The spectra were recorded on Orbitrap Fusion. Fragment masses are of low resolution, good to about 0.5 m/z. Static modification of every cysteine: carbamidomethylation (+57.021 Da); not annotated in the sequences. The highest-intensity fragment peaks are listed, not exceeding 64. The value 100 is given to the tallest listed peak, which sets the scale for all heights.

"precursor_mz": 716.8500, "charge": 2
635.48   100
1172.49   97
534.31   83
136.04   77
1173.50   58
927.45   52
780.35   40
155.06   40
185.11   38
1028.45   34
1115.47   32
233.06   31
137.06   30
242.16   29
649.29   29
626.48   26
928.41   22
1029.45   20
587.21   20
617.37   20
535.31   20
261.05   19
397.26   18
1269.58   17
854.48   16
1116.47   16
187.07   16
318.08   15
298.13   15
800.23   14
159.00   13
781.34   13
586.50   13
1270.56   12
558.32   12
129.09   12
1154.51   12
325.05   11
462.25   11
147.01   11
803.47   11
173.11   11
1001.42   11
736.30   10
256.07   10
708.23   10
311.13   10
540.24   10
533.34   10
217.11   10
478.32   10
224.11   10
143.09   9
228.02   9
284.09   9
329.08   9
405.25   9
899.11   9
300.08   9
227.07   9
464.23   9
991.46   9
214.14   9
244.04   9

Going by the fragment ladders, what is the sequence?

Precursor m/z = 716.8500, charge = 2+, neutral mass = 1431.685 Da.

Start at 19.018 (water plus a proton) and follow the y series from the C-terminus:
y ion 185.11: +166.09 = a gap, left open
y ion 298.13: +113.02 = L/I
y ion 397.26: +99.13 = V
y ion 534.31: +137.05 = H
y ion 649.29: +114.98 = D
y ion 780.35: +131.06 = M
y ion 927.45: +147.10 = F
y ion 1028.45: +101.00 = T
y ion 1115.47: +87.02 = S
y ion 1172.49: +57.02 = G
y ion 1269.58: +97.09 = P
Step from the last y ion to MH+: 163.11 = Y

b series | from N-terminus | start H+ (1.007):
b2 261.05: +260.04 = possibly E + M, or F + L/I, or L/I + M(+15.99), or P + Y (order not shown)
b3 318.08: +57.03 = G
b4 405.25: +87.17 = S

These singly charged ions give only part of the sequence: YPGSTFMDHVL{166.09}. Mass does not tell L from I, so L stands for either.

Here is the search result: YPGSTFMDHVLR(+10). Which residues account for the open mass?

- R(+10): calculated 166.109, observed 166.09
Its calculated mass is 1431.684 Da, and the precursor gives 1431.685.

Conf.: high
What each peak is: y1 = 185.11 | a2 = 233.06 | b2 = 261.05 | y2 = 298.13 | b3-H2O = 300.08 | b3 = 318.08 | y3 = 397.26 | b4 = 405.25 | y7(2+) = 464.23 | y4 = 534.31 | y4 iso1 = 535.31 | y9(2+) = 558.32 | y11(2+) = 635.48 | y5 = 649.29 | y6 = 780.35 | y6 iso1 = 781.34 | y7 = 927.45 | y7 iso1 = 928.41 | y8 = 1028.45 | y8 iso1 = 1029.45 | y9 = 1115.47 | y9 iso1 = 1116.47 | y10-H2O = 1154.51 | y10 = 1172.49 | y10 iso1 = 1173.50 | y11 = 1269.58 | y11 iso1 = 1270.56